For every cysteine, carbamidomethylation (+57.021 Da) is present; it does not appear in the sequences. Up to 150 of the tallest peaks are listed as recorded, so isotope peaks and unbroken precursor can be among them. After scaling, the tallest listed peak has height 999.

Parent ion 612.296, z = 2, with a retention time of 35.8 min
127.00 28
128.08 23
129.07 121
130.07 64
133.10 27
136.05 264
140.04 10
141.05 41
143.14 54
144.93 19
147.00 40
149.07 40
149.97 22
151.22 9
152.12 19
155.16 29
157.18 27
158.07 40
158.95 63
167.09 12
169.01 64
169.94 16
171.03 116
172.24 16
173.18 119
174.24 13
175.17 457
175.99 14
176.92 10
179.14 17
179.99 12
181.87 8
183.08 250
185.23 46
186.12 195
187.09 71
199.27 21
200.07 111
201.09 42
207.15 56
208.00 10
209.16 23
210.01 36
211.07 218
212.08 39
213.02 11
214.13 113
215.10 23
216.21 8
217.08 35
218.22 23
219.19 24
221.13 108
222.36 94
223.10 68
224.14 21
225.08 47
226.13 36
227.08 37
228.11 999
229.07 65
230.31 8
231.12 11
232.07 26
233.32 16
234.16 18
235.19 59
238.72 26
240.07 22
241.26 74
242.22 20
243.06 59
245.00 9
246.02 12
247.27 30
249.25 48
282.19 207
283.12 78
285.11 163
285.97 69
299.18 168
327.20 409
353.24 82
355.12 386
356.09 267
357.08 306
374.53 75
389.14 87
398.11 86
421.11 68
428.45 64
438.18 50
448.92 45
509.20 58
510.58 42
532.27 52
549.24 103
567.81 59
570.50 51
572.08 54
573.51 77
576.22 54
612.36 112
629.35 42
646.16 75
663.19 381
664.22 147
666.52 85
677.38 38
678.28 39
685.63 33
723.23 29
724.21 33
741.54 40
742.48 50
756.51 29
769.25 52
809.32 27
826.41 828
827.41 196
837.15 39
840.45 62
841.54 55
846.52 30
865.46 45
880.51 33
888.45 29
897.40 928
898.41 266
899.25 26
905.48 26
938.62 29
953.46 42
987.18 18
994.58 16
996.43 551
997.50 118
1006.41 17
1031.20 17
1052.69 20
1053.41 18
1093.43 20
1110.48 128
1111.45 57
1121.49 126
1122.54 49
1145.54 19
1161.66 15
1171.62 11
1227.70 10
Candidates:
#1 INVAYNCVDR: 0.99
Modifications: only the fixed ones
Source protein: Acetyl-coenzyme A synthetase (acsA, A0R5G1)
Residues: 363-372
Protein's organism: Mycolicibacterium smegmatis
Precursor neutral mass: 1222.577 Da
Order taken from the database: V8-D9
What each peak is: Imm-Y = 136.05 | y1-17 = 158.07 | y1 = 175.17 | a2 = 200.07 | b2-17 = 211.07 | b2 = 228.11 | a3 = 299.18 | b3 = 327.20 | y3 = 389.14 | b4 = 398.11 | y4 = 549.24 | y5 = 663.19 | y5 iso1 = 664.22 | y6-17 = 809.32 | y6 = 826.41 | y6 iso1 = 827.41 | y7 = 897.40 | y7 iso1 = 898.41 | y8 = 996.43 | y8 iso1 = 997.50 | y9 = 1110.48 | y9 iso1 = 1111.45

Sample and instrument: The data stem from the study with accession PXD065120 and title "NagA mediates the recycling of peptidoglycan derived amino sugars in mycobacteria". This one is from Mycolicibacterium smegmatis. Enzyme: trypsin. Instrument for these spectra: Orbitrap Fusion. Fragment masses are of low resolution, good to about 0.5 m/z.